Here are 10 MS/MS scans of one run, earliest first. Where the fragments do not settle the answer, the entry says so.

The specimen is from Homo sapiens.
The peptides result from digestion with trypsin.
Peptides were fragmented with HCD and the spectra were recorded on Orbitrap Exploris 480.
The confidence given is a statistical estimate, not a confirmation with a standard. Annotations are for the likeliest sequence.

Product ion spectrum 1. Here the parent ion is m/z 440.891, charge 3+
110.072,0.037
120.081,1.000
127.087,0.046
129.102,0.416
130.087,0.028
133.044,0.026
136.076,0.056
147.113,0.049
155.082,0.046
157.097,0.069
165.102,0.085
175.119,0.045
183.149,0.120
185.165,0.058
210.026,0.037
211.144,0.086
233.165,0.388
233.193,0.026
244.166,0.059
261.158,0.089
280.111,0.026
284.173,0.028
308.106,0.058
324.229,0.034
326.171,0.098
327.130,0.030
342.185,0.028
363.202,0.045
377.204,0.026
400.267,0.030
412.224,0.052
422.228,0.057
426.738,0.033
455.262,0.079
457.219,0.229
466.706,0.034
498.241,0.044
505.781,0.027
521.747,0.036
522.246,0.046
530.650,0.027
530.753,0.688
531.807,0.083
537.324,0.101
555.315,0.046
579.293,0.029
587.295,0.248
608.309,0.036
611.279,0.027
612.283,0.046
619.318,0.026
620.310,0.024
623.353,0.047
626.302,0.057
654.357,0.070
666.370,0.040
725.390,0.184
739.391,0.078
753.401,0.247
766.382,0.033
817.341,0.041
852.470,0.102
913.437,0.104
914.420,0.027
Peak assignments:
| m/z | ion |
|---|---|
| 147.113 | y1 |
| 244.166 | y2 |
| 400.267 | y3 |
| 537.324 | y4 |
| 666.370 | y5 |
| 753.401 | y6 |
| 377.204 | y6(2+) |
| 913.437 | y7 |
| 457.219 | y7(2+) |
| 530.753 | y8(2+) |
| 587.295 | y9(2+) |
| 261.158 | b2 |
| 129.102 | y1-H2O |
| 130.087 | y1-NH3 |
| 521.747 | y8-H2O(2+) |
| 522.246 | y8-NH3(2+) |
| 233.165 | a2 |
| 280.111 | int(FC[+57.0215]-CO) |
| 308.106 | int(FC[+57.0215]) |
| 110.072 | imm. H |
| 120.081 | imm. F |
| 133.044 | imm. C(cam) |
Putative IDs:
* FLFC[+57.0215]SEHRPK - 99%
Modified residues: carbamidomethylation on C4 | Taxon: Homo sapiens | Measured neutral mass: 1319.651 Da

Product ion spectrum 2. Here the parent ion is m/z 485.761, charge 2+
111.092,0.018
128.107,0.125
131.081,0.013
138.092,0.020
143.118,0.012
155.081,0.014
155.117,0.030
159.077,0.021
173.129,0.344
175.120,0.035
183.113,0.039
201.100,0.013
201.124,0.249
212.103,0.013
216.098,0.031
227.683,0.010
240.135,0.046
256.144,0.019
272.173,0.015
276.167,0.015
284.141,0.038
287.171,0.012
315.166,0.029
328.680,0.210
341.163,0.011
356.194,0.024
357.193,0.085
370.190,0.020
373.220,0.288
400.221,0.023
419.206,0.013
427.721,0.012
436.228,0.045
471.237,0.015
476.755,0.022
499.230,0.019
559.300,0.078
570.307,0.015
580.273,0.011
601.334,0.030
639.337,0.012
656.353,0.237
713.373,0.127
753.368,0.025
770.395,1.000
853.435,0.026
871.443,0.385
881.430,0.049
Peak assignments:
| m/z | ion |
|---|---|
| 175.120 | y1 |
| 276.167 | y2 |
| 373.220 | y3 |
| 559.300 | y4 |
| 656.353 | y5 |
| 328.680 | y5(2+) |
| 713.373 | y6 |
| 357.193 | y6(2+) |
| 770.395 | y7 |
| 871.443 | y8 |
| 436.228 | y8(2+) |
| 201.124 | b2 |
| 315.166 | b4 |
| 356.194 | y3-NH3 |
| 753.368 | y7-NH3 |
| 853.435 | y8-H2O |
| 183.113 | b2-H2O |
| 240.135 | b3-H2O |
| 173.129 | a2 |
| 287.171 | a4 |
| 476.755 | precursor-H2O(2+) |
| 131.081 | int(TG-CO) |
| 155.081 | int(GP) |
| 159.077 | int(TG) |
| 212.103 | int(GGP) |
| 216.098 | int(TGG) |
| 256.144 | int(PW-CO) |
| 284.141 | int(PW) |
| 341.163 | int(GPW) |
Putative IDs:
* VTGGPWPTR - 99%
Modified residues: none | Taxon: Homo sapiens | Measured neutral mass: 969.507 Da

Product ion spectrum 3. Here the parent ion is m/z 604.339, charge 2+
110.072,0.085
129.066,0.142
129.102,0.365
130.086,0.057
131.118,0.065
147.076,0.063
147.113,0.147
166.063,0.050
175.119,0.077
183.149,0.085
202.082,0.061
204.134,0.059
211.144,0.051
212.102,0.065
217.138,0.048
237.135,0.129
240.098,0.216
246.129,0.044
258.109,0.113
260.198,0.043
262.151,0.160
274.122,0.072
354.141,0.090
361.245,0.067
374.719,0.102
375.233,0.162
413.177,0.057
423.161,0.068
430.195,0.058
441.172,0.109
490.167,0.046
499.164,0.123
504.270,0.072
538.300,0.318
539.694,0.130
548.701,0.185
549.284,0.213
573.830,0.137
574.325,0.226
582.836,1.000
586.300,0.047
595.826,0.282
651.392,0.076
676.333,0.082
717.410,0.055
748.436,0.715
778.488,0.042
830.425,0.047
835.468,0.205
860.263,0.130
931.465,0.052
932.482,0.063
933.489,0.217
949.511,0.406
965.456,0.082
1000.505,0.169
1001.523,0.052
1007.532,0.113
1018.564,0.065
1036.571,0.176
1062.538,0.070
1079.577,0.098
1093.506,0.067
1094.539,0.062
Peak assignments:
| m/z | ion |
|---|---|
| 147.113 | y1 |
| 260.198 | y2 |
| 361.245 | y3 |
| 778.488 | y6 |
| 1079.577 | y9 |
| 430.195 | b4 |
| 676.333 | b6 |
| 129.102 | y1-H2O |
| 130.086 | y1-NH3 |
| 595.826 | precursor-NH3(2+) |
Putative IDs:
* KGEDFVK[+43.0058]TLK - 40%
Measured neutral mass: 1206.663 Da

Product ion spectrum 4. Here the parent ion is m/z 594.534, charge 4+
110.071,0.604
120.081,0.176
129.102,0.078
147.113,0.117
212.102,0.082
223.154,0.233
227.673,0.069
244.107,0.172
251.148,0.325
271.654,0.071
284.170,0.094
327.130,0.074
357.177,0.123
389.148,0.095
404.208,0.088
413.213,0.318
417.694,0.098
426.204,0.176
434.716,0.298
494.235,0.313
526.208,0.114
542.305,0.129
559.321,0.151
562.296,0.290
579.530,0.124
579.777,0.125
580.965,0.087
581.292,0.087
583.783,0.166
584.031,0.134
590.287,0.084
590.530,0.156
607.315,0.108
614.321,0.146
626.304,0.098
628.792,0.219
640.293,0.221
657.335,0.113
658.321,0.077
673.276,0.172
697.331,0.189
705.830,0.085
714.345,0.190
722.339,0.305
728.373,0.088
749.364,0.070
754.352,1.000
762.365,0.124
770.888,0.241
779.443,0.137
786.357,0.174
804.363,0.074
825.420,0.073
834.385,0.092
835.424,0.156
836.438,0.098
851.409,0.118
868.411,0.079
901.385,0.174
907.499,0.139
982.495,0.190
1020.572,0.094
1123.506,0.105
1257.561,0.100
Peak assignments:
| m/z | ion |
|---|---|
| 147.113 | y1 |
| 284.170 | y2 |
| 542.305 | y4 |
| 271.654 | y4(2+) |
| 657.335 | y5 |
| 868.411 | y7 |
| 434.716 | y7(2+) |
| 628.792 | y10(2+) |
| 251.148 | b2 |
| 494.235 | b4 |
| 607.315 | b5 |
| 722.339 | b6 |
| 835.424 | b7 |
| 982.495 | b8 |
| 640.293 | b10(2+) |
| 754.352 | b12(2+) |
| 129.102 | y1-H2O |
| 851.409 | y7-NH3 |
| 426.204 | y7-NH3(2+) |
| 223.154 | a2 |
| 590.287 | precursor-NH3(4+) |
| 212.102 | int(PN) |
| 327.130 | int(DPN) |
| 357.177 | int(LNE) |
| 389.148 | int(C[+57.0215]ID) |
| 526.208 | int(HC[+57.0215]ID) |
| 110.071 | imm. H |
| 120.081 | imm. F |
Putative IDs:
* HLNEIDLFHC[+57.0215]IDPNDSK[+43.0058]HK - 90%
Modified residues: carbamidomethylation on C10 and carbamylation on K17 | Taxon: Homo sapiens | Measured neutral mass: 2374.107 Da

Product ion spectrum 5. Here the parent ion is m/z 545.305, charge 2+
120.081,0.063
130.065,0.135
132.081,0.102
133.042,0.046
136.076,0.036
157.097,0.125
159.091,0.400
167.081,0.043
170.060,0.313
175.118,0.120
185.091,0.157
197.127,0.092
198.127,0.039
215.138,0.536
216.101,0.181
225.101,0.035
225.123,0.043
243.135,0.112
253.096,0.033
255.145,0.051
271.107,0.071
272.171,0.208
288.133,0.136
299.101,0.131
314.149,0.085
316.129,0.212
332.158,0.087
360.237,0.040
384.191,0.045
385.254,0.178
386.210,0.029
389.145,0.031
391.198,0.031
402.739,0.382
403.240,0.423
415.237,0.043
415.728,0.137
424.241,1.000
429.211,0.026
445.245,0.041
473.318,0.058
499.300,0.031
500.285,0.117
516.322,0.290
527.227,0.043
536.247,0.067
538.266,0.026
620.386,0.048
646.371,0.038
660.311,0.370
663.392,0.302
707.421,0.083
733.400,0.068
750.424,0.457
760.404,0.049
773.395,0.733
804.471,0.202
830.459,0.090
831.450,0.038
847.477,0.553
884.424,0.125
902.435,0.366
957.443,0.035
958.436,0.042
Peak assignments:
| m/z | ion |
|---|---|
| 175.118 | y1 |
| 403.240 | y3 |
| 516.322 | y4 |
| 663.392 | y5 |
| 750.424 | y6 |
| 847.477 | y7 |
| 424.241 | y7(2+) |
| 243.135 | b2 |
| 386.210 | y3-NH3 |
| 499.300 | y4-NH3 |
| 646.371 | y5-NH3 |
| 733.400 | y6-NH3 |
| 415.237 | y7-H2O(2+) |
| 415.728 | y7-NH3(2+) |
| 225.123 | b2-H2O |
| 215.138 | a2 |
| 157.097 | int(PS-CO) |
| 167.081 | int(PS-H2O) |
| 185.091 | int(PS) |
| 314.149 | int(PSF-H2O) |
| 332.158 | int(PSF) |
| 445.245 | int(LPSF) |
| 120.081 | imm. F |
Putative IDs:
* ELPSFLGK[+43.0058]R - 90%
Modified residues: carbamylation on K8 | Taxon: Homo sapiens | Measured neutral mass: 1088.595 Da

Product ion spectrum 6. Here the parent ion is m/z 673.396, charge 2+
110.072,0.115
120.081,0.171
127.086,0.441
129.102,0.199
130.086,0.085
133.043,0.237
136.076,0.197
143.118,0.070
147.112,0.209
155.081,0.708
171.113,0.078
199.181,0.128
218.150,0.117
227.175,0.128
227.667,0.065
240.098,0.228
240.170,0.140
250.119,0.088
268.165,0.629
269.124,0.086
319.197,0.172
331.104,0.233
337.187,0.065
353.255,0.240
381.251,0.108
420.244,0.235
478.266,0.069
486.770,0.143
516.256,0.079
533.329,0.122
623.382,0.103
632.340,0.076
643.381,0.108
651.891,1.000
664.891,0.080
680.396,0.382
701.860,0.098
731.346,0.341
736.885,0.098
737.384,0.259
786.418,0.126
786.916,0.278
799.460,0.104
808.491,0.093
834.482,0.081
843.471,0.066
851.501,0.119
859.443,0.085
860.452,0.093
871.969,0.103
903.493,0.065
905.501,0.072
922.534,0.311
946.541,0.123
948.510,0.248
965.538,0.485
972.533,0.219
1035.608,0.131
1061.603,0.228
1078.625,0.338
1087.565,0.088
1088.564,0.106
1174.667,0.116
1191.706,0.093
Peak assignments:
| m/z | ion |
|---|---|
| 147.112 | y1 |
| 218.150 | y2 |
| 319.197 | y3 |
| 420.244 | y4 |
| 533.329 | y5 |
| 680.396 | y6 |
| 851.501 | y7 |
| 965.538 | y8 |
| 1078.625 | y9 |
| 1191.706 | y10 |
| 155.081 | b2 |
| 268.165 | b3 |
| 381.251 | b4 |
| 129.102 | y1-H2O |
| 130.086 | y1-NH3 |
| 948.510 | y8-NH3 |
| 1061.603 | y9-NH3 |
| 478.266 | b5-NH3 |
| 127.086 | a2 |
| 240.170 | a3 |
| 353.255 | a4 |
| 199.181 | int(LL-CO) |
| 227.175 | int(LL) |
| 120.081 | imm. F |
Putative IDs:
* GPLLNK[+43.0058]FLTTAK - 90%
Modified residues: carbamylation on K6 | Taxon: Homo sapiens | Measured neutral mass: 1344.777 Da

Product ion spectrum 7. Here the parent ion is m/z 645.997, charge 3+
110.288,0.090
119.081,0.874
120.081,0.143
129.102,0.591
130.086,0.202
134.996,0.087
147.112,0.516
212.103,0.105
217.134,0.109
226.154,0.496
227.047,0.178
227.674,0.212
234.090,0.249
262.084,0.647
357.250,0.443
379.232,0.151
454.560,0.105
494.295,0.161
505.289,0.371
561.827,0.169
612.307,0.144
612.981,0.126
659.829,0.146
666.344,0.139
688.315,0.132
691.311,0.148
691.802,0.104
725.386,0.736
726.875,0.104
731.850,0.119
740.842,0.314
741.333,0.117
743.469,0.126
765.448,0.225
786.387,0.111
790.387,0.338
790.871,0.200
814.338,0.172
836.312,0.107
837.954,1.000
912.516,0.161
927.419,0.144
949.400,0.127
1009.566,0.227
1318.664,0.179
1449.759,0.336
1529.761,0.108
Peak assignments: none made
Putative IDs: no reliable match
Measured neutral mass: 1934.969 Da

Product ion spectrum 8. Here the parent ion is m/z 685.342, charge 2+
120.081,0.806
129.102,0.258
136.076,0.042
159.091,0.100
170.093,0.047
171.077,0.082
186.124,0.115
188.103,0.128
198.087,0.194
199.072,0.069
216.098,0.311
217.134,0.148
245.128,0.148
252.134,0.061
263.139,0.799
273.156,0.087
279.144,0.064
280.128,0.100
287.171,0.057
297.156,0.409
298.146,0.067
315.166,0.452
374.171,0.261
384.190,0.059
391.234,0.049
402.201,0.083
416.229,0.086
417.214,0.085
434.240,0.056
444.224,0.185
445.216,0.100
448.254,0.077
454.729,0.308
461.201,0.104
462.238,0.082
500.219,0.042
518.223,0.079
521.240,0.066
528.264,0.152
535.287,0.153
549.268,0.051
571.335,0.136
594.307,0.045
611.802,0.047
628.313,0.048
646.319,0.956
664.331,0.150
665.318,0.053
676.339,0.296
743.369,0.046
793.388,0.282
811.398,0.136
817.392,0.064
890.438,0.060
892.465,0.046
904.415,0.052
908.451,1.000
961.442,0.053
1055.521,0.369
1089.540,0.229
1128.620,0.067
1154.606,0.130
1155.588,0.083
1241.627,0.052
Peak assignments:
| m/z | ion |
|---|---|
| 263.139 | y2 |
| 391.234 | y3 |
| 448.254 | y4 |
| 535.287 | y5 |
| 664.331 | y6 |
| 811.398 | y7 |
| 908.451 | y8 |
| 454.729 | y8(2+) |
| 1055.521 | y9 |
| 528.264 | y9(2+) |
| 1241.627 | y11 |
| 216.098 | b2 |
| 315.166 | b3 |
| 462.238 | b4 |
| 245.128 | y2-H2O |
| 646.319 | y6-H2O |
| 793.388 | y7-H2O |
| 890.438 | y8-H2O |
| 198.087 | b2-H2O |
| 199.072 | b2-NH3 |
| 297.156 | b3-H2O |
| 444.224 | b4-H2O |
| 817.392 | b7-H2O |
| 904.415 | b8-H2O |
| 961.442 | b9-H2O |
| 1089.540 | b10-H2O |
| 188.103 | a2 |
| 287.171 | a3 |
| 434.240 | a4 |
| 676.339 | precursor-H2O(2+) |
| 186.124 | int(GK) |
| 273.156 | int(SGK) |
| 374.171 | int(PFE) |
| 402.201 | int(ESGK) |
| 461.201 | int(PFES) |
| 518.223 | int(PFESG) |
| 521.240 | int(FPFE) |
| 120.081 | imm. F |
Putative IDs:
* QSVFPFESGKPF - 99%
Modified residues: none | Taxon: Homo sapiens | Measured neutral mass: 1368.669 Da

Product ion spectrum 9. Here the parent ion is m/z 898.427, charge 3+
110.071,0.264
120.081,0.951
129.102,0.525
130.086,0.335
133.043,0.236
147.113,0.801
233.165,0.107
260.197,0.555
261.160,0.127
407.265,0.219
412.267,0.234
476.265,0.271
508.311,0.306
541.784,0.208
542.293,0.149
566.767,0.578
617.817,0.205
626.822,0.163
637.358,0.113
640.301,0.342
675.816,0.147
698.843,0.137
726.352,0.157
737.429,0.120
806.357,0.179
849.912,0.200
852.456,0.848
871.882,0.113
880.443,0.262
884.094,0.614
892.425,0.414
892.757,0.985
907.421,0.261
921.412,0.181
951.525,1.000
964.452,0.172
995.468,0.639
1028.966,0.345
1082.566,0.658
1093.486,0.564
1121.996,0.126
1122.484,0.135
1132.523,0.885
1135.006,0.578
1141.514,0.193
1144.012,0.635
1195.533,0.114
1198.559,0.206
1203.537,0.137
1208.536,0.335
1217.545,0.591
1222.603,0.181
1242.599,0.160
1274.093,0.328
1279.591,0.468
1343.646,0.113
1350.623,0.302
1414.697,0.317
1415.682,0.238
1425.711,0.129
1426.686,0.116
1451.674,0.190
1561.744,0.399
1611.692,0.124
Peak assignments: none made
Putative IDs: unassigned
Measured neutral mass: 2692.259 Da

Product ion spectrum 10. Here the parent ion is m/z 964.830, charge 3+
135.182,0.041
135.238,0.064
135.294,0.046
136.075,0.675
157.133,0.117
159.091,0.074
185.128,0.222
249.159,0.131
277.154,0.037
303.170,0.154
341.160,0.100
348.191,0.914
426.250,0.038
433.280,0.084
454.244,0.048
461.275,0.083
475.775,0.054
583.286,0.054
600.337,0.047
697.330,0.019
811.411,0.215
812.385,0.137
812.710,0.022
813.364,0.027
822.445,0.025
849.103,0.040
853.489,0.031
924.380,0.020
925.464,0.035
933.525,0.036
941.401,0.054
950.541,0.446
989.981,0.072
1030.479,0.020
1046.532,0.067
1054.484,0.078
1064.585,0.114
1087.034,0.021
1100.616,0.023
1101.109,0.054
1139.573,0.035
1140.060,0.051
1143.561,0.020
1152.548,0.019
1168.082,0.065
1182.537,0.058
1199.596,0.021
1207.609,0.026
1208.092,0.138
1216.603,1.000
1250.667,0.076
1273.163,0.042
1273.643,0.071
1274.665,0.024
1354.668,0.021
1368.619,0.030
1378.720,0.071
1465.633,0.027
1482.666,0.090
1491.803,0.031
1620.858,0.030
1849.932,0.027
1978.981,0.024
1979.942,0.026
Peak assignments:
| m/z | ion |
|---|---|
| 600.337 | y5 |
| 853.489 | y7 |
| 950.541 | y8 |
| 475.775 | y8(2+) |
| 1064.585 | y9 |
| 1250.667 | y10 |
| 1378.720 | y11 |
| 1491.803 | y12 |
| 1620.858 | y13 |
| 1849.932 | y15 |
| 925.464 | y15(2+) |
| 1978.981 | y16 |
| 989.981 | y16(2+) |
| 1046.532 | y17(2+) |
| 1139.573 | y18(2+) |
| 1168.082 | y19(2+) |
| 1216.603 | y20(2+) |
| 1273.163 | y21(2+) |
| 849.103 | y21(3+) |
| 1354.668 | y22(2+) |
| 185.128 | b2 |
| 348.191 | b3 |
| 461.275 | b4 |
| 933.525 | y8-NH3 |
| 1207.609 | y20-H2O(2+) |
| 1208.092 | y20-NH3(2+) |
| 157.133 | a2 |
| 433.280 | a4 |
| 249.159 | int(LY-CO) |
| 277.154 | int(LY) |
| 341.160 | int(PGW) |
| 454.244 | int(IPGW) |
| 583.286 | int(PGWIE) |
| 697.330 | int(PGWIEN) |
| 136.075 | imm. Y |
| 159.091 | imm. W |
Putative IDs:
* ALYIPGWIENDEIQWNPPRPEINK - 99%
Modified residues: none | Taxon: Homo sapiens | Measured neutral mass: 2891.468 Da